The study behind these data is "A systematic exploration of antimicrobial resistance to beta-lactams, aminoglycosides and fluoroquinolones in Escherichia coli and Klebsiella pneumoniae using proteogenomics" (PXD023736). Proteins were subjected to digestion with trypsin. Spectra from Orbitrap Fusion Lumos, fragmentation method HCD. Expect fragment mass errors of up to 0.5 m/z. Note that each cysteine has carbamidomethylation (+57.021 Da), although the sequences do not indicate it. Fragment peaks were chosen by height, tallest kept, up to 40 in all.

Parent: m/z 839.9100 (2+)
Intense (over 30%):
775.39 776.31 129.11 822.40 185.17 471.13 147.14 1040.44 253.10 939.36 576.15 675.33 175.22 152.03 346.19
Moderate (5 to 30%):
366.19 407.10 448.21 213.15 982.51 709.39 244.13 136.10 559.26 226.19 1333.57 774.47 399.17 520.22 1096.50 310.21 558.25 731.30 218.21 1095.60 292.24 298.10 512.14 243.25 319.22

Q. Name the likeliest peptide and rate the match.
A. AM[Oxidation]HDIIASDTFDKAK
Confidence: 99%
Alternative assignments: none in contention

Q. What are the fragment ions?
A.
- y_1-H2O, 129.11
- y_1, 147.14
- y_2, 218.21
- y_3, 346.19
- b_4, 471.13
- y_6, 709.39
- b_13 2+ or y_13 2+, 731.30
- y_9, 982.51
- y_10, 1095.60
- b_12, 1333.57